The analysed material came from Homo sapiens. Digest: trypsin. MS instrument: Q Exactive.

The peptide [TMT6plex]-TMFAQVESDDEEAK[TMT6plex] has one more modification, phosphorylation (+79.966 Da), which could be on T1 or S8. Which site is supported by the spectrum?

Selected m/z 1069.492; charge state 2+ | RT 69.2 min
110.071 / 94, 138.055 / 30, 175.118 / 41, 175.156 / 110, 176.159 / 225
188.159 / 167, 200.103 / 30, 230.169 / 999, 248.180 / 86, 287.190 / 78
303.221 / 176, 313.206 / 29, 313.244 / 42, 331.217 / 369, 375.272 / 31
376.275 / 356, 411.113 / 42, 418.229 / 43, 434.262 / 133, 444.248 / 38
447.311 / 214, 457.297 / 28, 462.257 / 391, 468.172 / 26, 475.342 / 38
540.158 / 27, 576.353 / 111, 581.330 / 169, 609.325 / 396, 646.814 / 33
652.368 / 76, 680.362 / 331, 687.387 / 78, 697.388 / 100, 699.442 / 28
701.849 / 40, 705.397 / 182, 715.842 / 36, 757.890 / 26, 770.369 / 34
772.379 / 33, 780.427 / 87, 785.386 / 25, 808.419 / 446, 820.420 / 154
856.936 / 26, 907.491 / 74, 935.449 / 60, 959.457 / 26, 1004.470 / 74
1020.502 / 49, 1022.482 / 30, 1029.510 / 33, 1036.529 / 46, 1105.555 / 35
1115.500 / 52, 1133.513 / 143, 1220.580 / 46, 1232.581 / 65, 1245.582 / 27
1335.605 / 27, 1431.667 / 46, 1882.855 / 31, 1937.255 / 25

The modification is placed on S8, which gives [TMT6plex]-TMFAQVES[Phospho]DDEEAK[TMT6plex]. The ion evidence from b2 at 462.257, b3 at 609.325 and b5 at 808.419 matches a modified S8 and not a modification on T1.

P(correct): 99%
Fragment ions: {"230.169": "tag ion", "808.419": "b5", "609.325": "b3", "462.257": "b2", "331.217": "b1", "376.275": "y1", "680.362": "b4", "447.311": "y2", "705.397": "y4", "303.221": "a1", "581.330": "a3", "820.420": "y5", "1133.513": "y8-H3PO4", "434.262": "a2", "576.353": "y3", "780.427": "a5", "687.387": "y4-H2O", "652.368": "a4", "907.491": "b6", "1004.470": "y7-H3PO4", "1232.581": "y9-H3PO4", "935.449": "y6", "1020.502": "precursor-H3PO4++", "1431.667": "y11-H3PO4", "1036.529": "b7", "1220.580": "b9-H3PO4", "444.248": "b2-H2O", "1105.555": "b8-H3PO4", "200.103": "int. AQ", "1335.605": "b10-H3PO4"}